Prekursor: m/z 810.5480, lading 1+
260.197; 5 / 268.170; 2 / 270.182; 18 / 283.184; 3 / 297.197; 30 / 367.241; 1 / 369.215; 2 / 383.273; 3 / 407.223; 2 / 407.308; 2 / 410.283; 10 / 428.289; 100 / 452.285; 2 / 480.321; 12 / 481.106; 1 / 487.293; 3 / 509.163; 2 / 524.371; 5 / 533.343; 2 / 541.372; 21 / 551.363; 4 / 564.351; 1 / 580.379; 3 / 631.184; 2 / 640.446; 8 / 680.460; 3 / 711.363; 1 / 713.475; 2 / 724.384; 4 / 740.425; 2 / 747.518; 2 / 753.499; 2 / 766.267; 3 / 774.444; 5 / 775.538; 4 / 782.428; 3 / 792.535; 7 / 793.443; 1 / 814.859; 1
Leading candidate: GLVLPAKL
How sure: 90%
Not ruled out: LGVLPALK, 5%
Another sequence also explains some of the peaks.
PTMs: none
Calculated mass: 809.5375 Da
Precursor error: +4.0 ppm
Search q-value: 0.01
Protein: Short-chain dehydrogenase/reductase 3 (DHRS3, O75911)
Position in protein: 26-33
Taxon: Homo sapiens
Residues whose order the peaks leave open: G1-L2, K7-L8
Identified fragments for the first candidate:
260.197: y2
270.182: b3
297.197: internal PAK
383.273: b4
410.283: y4-H2O
428.289: y4
480.321: b5
533.343: b6-H2O
541.372: y5
551.363: b6
640.446: y6
792.535: p-H2O

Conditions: Sample: Homo sapiens. Islets lysed by bead beating in IGEPAL buffer; HLA-I complexes immunoprecipitated with W6/32 beads, peptides acid-eluted, 5 kDa filtered, C18 cleaned; nanoElute Aurora C18 60 min gradient on timsTOF SCP, DDA-PASEF. Sample conditions: material: pancreatic islets; clinical group: non-diabetic donor; treatment: none (untreated); extract: HLA class I-bound peptides (W6/32 immunoprecipitation). No protease step here; the peptides were measured undigested. Source instrument: timsTOF SCP.